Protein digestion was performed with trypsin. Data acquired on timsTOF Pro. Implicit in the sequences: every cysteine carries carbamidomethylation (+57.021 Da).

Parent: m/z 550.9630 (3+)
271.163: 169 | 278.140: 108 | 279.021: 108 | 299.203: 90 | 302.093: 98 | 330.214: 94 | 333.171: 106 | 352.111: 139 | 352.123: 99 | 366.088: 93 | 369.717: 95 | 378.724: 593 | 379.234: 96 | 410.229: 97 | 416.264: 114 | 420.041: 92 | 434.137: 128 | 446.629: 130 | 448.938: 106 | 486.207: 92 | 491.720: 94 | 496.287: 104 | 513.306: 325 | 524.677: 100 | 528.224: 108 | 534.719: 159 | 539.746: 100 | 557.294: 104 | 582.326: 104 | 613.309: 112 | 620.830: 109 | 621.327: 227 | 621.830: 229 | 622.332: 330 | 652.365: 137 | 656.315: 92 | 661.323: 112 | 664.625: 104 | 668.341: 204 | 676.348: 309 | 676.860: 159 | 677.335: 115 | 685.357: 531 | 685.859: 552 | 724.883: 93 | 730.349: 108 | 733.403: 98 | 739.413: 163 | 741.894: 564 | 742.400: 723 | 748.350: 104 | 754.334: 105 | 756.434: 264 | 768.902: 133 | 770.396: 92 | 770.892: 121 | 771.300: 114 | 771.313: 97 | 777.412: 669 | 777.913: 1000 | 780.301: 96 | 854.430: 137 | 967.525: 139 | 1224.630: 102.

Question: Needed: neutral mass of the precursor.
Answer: From (m/z − 1.00728) × 3 we get 1649.867 Da.

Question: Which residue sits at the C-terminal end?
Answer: Arginine (R)

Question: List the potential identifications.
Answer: PALQQELDSRPQLR
Certainty: near certain, 99%

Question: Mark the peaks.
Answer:
| m/z | ion |
|---|---|
| 369.72 | y6-H2O++ |
| 378.72 | y6++ |
| 410.23 | b4 |
| 416.26 | y3 |
| 496.29 | y4-NH3 |
| 513.31 | y4 |
| 557.29 | y9++ |
| 621.33 | y10++ |
| 621.83 | y10++ isotope |
| 622.33 | y10++ 2nd isotope |
| 676.35 | y11-H2O++ |
| 676.86 | y11-NH3++ |
| 685.36 | y11++ |
| 685.86 | y11++ isotope |
| 739.41 | y6-NH3 |
| 741.89 | y12++ |
| 742.40 | y12++ isotope |
| 756.43 | y6 |
| 768.90 | y13-NH3++ |
| 777.41 | y13++ |
| 777.91 | y13++ isotope |
| 854.43 | y7-NH3 |
| 967.53 | y8-NH3 |
| 1224.63 | y10-NH3 |

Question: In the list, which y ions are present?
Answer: y3, y4, y6, y9, y10, y11, y12 and y13.